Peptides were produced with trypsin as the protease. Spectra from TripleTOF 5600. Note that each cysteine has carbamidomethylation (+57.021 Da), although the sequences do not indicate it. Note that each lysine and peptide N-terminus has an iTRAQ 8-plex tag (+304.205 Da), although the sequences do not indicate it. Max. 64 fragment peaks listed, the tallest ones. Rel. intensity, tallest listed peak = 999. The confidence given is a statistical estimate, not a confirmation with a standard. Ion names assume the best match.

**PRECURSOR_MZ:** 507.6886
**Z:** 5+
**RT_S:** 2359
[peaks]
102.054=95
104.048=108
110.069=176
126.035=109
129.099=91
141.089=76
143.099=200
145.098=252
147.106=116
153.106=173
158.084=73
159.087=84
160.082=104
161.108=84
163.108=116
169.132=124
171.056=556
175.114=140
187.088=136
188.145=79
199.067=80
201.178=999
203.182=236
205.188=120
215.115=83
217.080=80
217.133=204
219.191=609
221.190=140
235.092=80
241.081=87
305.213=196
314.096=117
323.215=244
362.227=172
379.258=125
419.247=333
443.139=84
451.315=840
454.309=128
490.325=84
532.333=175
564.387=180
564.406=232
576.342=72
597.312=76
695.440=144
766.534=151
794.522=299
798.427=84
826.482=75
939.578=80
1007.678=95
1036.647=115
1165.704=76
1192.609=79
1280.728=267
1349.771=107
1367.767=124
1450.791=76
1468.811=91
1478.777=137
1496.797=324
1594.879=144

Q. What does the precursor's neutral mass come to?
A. 2533.407 Da, found by subtracting 1.00728 from the m/z and multiplying the difference by 5.

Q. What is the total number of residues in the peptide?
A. Residues: 14.

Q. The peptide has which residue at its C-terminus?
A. K (lysine).

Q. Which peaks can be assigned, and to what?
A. 451.315 = y1 +K; 564.406 = y2 +I; 695.440 = y3 +M; 826.482 = y4 +M; 939.578 = y5 +L; 794.522 = b2 +GK; 454.309 = b3++ +I; 1036.647 = b4 +E; 1165.704 = b5 +E; 1280.728 = b6 +D; 1367.767 = b7 +S; 1496.797 = b8 +E; 798.427 = b9++ +V; 1349.771 = b7-H2O; 1478.777 = b8-H2O; 766.534 = a2; 1468.811 = a8; 102.054 = E immonium; 305.213 = intact tag

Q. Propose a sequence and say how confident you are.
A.
  GKIEEDSEVLMMIK	0.99

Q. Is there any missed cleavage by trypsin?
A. 1: after K2.

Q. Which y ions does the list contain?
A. y1, y2, y3, y4 and y5.

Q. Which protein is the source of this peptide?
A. Protein CutA (Cuta, Q9CQ89), residues 109 to 122.